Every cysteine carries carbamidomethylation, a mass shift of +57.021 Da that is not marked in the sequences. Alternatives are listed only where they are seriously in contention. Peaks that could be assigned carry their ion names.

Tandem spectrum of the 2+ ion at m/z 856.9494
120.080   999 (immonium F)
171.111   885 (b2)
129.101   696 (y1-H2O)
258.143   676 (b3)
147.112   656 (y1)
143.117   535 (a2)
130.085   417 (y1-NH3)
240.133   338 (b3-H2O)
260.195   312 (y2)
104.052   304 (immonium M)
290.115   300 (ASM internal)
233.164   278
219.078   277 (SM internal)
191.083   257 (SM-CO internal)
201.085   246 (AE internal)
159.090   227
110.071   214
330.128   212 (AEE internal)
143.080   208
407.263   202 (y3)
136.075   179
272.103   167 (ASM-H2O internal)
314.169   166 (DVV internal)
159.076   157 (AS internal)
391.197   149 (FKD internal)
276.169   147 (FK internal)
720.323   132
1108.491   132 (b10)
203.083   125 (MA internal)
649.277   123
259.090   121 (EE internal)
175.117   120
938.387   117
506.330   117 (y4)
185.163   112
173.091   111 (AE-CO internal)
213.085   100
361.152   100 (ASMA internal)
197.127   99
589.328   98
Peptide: VASMAEEFKDVVFLK 99%
Mods: none | Molecular formula: C79H125N17O23S | Calculated mass: 1711.8855 Da | Bonds covered: 7 of 14 | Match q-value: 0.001 | From protein: Thioredoxin (CSKR_111176, A0A419QG92) | Species: Clonorchis sinensis | Observed mass: 1711.884 Da

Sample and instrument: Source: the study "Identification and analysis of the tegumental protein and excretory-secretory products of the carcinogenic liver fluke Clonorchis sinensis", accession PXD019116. Species listed for the study: Rattus norvegicus and Clonorchis sinensis. Peptides were generated by digestion with trypsin. For these measurements the instrument was LTQ Orbitrap Elite.